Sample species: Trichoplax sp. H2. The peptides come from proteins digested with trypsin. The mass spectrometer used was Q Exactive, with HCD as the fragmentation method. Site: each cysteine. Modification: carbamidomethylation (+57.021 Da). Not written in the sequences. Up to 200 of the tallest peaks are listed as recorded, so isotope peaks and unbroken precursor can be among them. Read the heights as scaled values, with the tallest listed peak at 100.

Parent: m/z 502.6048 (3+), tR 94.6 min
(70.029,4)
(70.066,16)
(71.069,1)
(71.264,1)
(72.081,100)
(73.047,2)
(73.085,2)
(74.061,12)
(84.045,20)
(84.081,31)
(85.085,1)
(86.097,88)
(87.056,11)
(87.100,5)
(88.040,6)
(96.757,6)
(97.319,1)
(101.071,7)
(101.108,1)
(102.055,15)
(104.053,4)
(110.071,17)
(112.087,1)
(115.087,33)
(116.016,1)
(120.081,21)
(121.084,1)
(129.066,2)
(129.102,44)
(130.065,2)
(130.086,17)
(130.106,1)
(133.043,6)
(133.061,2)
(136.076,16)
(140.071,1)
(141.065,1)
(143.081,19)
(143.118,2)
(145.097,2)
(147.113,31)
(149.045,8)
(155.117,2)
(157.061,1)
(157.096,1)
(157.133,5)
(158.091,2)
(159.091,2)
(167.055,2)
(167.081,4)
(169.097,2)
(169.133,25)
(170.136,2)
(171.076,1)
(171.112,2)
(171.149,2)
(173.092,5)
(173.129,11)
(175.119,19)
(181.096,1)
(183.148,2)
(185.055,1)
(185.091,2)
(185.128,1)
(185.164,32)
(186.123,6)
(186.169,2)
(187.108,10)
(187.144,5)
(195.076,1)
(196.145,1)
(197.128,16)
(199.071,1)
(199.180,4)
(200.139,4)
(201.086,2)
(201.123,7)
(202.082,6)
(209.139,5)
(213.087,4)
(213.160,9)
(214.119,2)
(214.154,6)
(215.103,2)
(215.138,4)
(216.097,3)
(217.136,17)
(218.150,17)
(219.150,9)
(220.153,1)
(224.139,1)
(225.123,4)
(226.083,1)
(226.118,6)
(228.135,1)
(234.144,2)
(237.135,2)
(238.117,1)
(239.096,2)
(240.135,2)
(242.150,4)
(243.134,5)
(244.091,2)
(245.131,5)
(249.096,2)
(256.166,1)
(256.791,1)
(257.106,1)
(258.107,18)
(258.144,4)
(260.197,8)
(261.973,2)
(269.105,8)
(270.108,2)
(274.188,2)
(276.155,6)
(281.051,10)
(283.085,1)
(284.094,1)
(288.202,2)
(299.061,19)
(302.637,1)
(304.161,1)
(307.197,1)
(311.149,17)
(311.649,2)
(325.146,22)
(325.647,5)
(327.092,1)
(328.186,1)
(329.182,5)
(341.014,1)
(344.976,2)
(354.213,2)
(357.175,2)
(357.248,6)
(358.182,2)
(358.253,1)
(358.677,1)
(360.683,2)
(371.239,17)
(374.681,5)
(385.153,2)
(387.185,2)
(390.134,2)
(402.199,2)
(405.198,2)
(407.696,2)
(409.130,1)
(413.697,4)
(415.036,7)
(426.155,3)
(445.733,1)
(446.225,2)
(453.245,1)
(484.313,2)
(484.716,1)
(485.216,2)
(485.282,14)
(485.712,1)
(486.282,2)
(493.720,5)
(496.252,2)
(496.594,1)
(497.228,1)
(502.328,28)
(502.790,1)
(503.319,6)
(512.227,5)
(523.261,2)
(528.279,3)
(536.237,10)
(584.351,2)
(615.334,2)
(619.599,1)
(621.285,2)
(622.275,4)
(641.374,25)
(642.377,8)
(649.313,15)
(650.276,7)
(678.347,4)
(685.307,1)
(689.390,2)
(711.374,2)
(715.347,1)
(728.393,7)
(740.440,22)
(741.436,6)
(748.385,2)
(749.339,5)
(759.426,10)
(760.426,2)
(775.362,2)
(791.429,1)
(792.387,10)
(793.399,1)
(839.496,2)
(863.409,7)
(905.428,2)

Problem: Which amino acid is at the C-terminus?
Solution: R (arginine).

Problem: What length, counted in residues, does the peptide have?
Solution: The peptide has 13 residues.

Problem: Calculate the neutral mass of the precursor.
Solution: 1504.793 Da = 3 × (m/z − 1.00728).

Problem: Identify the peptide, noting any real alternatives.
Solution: QLCQHVVGVNPVR [confident, 99%]

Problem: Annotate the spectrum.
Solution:
70.066	imm. P
71.069	imm. P isotope
72.081	imm. V
73.085	imm. V isotope
84.045	imm. Q-NH3
86.097	imm. L/I
87.056	imm. N
87.100	imm. L/I isotope
101.071	a1
110.071	imm. H
112.087	imm. R-NH3
133.043	imm. C(cam)
158.091	y1-NH3
175.119	y1
186.123	y3^2+
214.154	a2
224.139	b2-H2O
225.123	b2-NH3
242.150	b2
256.166	int(VVG)
274.188	y2
325.146	b5-H2O^2+
325.647	b5-H2O^2+ isotope
354.213	y3-NH3
371.239	y3
374.681	b6-H2O^2+
385.153	b3-NH3
426.155	int(CQH)
485.282	y4
486.282	y4 isotope
512.227	b4-H2O
584.351	y5
641.374	y6
642.377	y6 isotope
650.276	b5-NH3
740.440	y7
741.436	y7 isotope
749.339	b6-NH3
905.428	b8-NH3
Looks chimeric with: AADVLMEEK, 2+, precursor 503.25. Ions: b2 143.081, y1 147.113, b3 258.107, y2 276.155, b4 357.175, y3 405.198, y4 536.237, y6 748.385